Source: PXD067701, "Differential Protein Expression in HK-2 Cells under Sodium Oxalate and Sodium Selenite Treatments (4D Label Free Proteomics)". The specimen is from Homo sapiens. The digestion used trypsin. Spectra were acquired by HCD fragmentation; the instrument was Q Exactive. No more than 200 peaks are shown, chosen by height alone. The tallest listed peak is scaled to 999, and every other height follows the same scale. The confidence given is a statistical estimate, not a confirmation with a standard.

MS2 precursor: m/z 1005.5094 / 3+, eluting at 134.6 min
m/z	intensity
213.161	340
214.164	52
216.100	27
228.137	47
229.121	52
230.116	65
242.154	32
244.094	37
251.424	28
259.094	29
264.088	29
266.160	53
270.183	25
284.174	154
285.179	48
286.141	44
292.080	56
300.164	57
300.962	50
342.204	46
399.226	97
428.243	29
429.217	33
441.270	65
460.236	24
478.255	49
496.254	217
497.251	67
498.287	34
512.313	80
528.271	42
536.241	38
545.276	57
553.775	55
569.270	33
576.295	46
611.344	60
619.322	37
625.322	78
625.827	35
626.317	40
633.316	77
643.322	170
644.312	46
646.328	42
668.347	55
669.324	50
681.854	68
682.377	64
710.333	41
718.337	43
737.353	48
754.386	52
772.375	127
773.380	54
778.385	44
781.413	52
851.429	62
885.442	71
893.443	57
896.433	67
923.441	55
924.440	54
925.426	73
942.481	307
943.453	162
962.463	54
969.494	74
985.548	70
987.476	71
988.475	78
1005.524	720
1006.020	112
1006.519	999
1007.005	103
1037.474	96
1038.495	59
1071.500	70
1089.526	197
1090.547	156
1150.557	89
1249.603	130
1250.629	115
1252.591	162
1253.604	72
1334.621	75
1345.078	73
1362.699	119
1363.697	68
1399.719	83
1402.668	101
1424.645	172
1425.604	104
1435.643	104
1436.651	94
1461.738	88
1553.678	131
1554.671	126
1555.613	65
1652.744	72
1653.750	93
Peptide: VLLDAVC[Carbamidomethyl]NHLNLVEGDYFGLEFPDHK
Conf.: firm, 99%
Modifications: carbamidomethylation on C7 | Formula: C137H204N34O41S | Theoretical neutral mass: 3013.4644 Da | Bonds covered: 15 of 25 | Protein: FERM, ARHGEF and pleckstrin domain-containing protein 1 (FARP1, Q9Y4F1)
Fragment annotation: 284.174 (y2); 496.254 (y4); 643.322 (y5); 772.375 (y6); 942.481 (y8); 1089.526 (y9); 545.276 (y9 2+); 1252.591 (y10); 1424.645 (y12); 1553.678 (y13); 1652.744 (y14); 213.161 (b2); 441.270 (b4); 512.313 (b5); 885.442 (b8); 625.322 (b11 2+); 1362.699 (b12); 681.854 (b12 2+); 266.160 (y2-H2O); 925.426 (y8-NH3); 988.475 (y17-NH3 2+); 286.141 (internal-DAV); 342.204 (internal-LLD); 399.226 (internal-LDAV); 214.164 (b2 M+1); 285.179 (y2 M+1); 625.827 (b11 2+ M+1); 773.380 (y6 M+1); 1253.604 (y10 M+1); 1363.697 (b12 M+1); 1554.671 (y13 M+1); 1653.750 (y14 M+1)